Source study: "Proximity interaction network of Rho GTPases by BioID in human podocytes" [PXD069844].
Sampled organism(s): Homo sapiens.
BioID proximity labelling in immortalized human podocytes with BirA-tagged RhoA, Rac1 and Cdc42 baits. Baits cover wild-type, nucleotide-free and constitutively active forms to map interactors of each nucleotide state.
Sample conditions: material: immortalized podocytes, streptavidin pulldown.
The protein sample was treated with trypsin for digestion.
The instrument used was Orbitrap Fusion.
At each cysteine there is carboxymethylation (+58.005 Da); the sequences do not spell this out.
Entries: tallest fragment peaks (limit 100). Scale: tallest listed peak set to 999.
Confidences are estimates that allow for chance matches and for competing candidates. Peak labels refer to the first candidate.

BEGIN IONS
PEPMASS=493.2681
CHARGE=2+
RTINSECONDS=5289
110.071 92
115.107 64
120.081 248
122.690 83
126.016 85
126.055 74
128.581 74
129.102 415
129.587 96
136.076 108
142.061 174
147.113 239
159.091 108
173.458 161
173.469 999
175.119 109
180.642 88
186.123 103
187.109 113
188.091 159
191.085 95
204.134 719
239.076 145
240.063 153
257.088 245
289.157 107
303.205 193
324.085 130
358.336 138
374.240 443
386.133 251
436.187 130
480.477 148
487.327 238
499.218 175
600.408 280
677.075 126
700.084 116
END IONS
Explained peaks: 147.113 is y1+ +K | 204.134 is y2+ +G | 303.205 is y3+ +V | 374.240 is y4+ +A | 487.327 is y5+ +I | 600.408 is y6+ +L | 257.088 is b2+ +(+27.99)-NN | 386.133 is b3+ +E | 499.218 is b4+ +L | 129.102 is y1-H2O+ | 186.123 is y2-H2O+ | 187.109 is y2-NH3+ | 239.076 is b2-H2O+ | 240.063 is b2-NH3+
Peptide matches:
1. (+27.99)-NNELIAVGK (prob. 90%)
Elemental formula: C42H72N12O15
Theoretical neutral mass: 984.5240 Da
Mass error: -2.4 ppm
Explained intensity: 50%
Backbone bonds with an ion: 7 of 8
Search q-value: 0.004
Species: Homo sapiens
Measured neutral mass: 984.522 Da
Stretches of unproven order: N1-N2